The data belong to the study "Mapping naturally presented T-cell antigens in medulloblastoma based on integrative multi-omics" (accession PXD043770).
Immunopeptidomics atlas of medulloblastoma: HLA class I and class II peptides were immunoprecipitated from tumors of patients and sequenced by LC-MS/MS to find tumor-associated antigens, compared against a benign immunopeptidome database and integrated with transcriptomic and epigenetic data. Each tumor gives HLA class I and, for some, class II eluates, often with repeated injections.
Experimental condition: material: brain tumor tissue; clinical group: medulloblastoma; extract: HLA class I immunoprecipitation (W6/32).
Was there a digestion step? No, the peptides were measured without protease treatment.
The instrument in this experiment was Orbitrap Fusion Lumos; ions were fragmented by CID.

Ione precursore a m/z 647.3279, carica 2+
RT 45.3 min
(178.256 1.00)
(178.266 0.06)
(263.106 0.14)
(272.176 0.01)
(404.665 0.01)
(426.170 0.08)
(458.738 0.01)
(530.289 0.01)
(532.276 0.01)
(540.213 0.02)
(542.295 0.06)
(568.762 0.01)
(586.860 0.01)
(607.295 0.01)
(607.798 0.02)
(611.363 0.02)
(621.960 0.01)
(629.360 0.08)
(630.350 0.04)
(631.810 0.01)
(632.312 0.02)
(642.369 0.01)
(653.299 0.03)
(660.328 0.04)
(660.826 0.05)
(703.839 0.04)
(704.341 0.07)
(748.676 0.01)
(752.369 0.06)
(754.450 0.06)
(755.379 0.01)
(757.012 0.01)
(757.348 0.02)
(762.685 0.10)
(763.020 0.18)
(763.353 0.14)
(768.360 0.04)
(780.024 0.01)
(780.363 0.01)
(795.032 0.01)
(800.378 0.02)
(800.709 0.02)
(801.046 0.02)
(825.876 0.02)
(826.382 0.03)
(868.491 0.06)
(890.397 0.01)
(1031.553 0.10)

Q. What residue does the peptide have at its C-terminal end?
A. That is methionine (M).

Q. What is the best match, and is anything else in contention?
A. AKQDVVLNYPM(ox) [very strong]

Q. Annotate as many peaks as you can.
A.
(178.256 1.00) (unassigned)
(178.266 0.06) (unassigned)
(263.106 0.14) (y2)
(272.176 0.01) (unassigned)
(404.665 0.01) (unassigned)
(426.170 0.08) (y3)
(458.738 0.01) (unassigned)
(530.289 0.01) (unassigned)
(532.276 0.01) (unassigned)
(540.213 0.02) (y4)
(542.295 0.06) (b5)
(568.762 0.01) (unassigned)
(586.860 0.01) (unassigned)
(607.295 0.01) (unassigned)
(607.798 0.02) (unassigned)
(611.363 0.02) (unassigned)
(621.960 0.01) (unassigned)
(629.360 0.08) (unassigned)
(630.350 0.04) (unassigned)
(631.810 0.01) (unassigned)
(632.312 0.02) (unassigned)
(642.369 0.01) (unassigned)
(653.299 0.03) (y5)
(660.328 0.04) (unassigned)
(660.826 0.05) (unassigned)
(703.839 0.04) (unassigned)
(704.341 0.07) (unassigned)
(748.676 0.01) (unassigned)
(752.369 0.06) (y6)
(754.450 0.06) (b7)
(755.379 0.01) (unassigned)
(757.012 0.01) (unassigned)
(757.348 0.02) (unassigned)
(762.685 0.10) (unassigned)
(763.020 0.18) (unassigned)
(763.353 0.14) (unassigned)
(768.360 0.04) (unassigned)
(780.024 0.01) (unassigned)
(780.363 0.01) (unassigned)
(795.032 0.01) (unassigned)
(800.378 0.02) (unassigned)
(800.709 0.02) (unassigned)
(801.046 0.02) (unassigned)
(825.876 0.02) (unassigned)
(826.382 0.03) (unassigned)
(868.491 0.06) (b8)
(890.397 0.01) (unassigned)
(1031.553 0.10) (b9)

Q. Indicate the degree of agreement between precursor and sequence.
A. Expected m/z 647.3290; deviation -1.7 ppm.

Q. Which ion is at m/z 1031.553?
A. The annotation at m/z 1031.553 is b9, which stands for the first 9 residues (AKQDVVLNY), charge 1+.

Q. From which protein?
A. 116 kDa U5 small nuclear ribonucleoprotein component (EFTUD2, Q15029), residues 962 to 972.

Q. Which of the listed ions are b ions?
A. b5, b7, b8 and b9.